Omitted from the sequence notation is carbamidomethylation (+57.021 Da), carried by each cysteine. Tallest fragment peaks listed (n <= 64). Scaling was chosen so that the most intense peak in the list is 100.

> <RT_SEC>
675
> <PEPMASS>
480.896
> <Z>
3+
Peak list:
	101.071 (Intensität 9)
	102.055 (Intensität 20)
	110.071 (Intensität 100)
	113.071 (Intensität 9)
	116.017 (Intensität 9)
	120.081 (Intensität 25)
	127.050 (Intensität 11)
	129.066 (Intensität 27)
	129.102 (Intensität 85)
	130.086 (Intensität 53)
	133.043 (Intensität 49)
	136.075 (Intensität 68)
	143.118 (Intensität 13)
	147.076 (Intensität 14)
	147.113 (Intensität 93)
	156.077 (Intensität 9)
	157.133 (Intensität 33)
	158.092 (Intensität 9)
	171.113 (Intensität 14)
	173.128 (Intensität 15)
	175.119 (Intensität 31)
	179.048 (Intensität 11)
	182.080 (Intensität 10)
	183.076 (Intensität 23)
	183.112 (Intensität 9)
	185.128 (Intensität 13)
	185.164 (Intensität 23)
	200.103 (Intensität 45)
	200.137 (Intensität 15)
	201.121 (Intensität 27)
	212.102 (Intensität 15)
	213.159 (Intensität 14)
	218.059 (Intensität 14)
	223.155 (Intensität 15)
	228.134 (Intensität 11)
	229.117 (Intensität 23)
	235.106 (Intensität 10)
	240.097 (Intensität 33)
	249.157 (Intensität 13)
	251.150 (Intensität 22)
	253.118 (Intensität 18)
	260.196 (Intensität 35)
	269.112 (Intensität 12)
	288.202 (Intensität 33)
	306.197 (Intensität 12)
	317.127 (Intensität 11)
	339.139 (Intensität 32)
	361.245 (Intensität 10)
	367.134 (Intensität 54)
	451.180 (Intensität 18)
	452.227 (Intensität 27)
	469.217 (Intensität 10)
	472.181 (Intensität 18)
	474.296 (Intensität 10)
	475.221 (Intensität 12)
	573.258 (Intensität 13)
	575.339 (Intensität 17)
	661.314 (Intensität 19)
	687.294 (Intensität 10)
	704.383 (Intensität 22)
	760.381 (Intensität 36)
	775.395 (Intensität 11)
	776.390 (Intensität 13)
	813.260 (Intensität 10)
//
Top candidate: CGVCHTDLHTIK
Posterior probability: 0.99
Monoisotopic mass: 1439.6650 Da
Backbone bonds with an ion: 6 of 11
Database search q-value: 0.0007
Measured neutral mass: 1439.666 Da
Termini: one end was not made by the enzyme
Peak labels:
110.071  imm(H)
129.102  y1-H2O
130.086  y1-NH3
133.043  a1
147.113  y1
218.059  b2
260.196  y2
306.197  y5++
317.127  b3
361.245  y3
475.221  p-NH3+++

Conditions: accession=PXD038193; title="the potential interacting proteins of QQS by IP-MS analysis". Sample source (organism): Arabidopsis thaliana. Experimental condition: material: anthers; time: flower stage 12-15; genotype: QQS overexpression (35S:QQS-Flag); extract: anti-FLAG immunoprecipitation. Enzyme: trypsin. Instrument and fragmentation method: LTQ, HCD.